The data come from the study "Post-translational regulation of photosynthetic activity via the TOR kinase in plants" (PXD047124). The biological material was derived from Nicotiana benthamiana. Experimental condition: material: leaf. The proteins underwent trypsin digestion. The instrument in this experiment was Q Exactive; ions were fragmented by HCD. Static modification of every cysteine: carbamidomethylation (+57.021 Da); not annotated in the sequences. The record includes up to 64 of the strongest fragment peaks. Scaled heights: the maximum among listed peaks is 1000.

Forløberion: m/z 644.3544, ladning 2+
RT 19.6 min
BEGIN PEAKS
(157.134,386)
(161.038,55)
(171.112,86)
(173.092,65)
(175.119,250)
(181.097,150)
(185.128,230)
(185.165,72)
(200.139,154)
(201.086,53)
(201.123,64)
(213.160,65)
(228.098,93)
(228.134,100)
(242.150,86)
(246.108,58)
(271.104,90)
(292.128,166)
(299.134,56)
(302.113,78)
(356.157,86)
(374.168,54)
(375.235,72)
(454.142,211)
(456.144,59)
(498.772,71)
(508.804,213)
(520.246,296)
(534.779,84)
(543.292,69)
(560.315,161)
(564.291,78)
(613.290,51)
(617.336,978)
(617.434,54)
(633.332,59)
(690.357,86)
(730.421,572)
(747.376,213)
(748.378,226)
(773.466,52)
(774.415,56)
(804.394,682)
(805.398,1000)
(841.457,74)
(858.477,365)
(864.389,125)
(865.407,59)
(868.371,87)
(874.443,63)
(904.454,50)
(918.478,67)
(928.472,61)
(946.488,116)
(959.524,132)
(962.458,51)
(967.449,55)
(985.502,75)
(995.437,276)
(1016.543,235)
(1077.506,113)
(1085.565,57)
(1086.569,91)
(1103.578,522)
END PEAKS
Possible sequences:
* ALSGTQLGGQSIR (very strong)
Molecular formula: C53H94N18O19
Monoisotopic mass: 1286.6943 Da
Explained intensity: 42%
Bond coverage: 9 of 12
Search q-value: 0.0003
Order not fixed by the main ion series: A1-L2, G9-Q10, S11-I12
Peak annotations: 157.134 = a2, 175.119 = y1, 185.128 = b2, 228.098 = internal SGT-H2O, 228.134 = internal LGG, 246.108 = internal SGT, 374.168 = internal SGTQ, 375.235 = y3, 543.292 = y5-NH3, 560.315 = y5, 617.336 = y6, 730.421 = y7, 841.457 = y8-NH3, 858.477 = y8, 959.524 = y9, 1016.543 = y10, 1085.565 = y11-H2O, 1103.578 = y11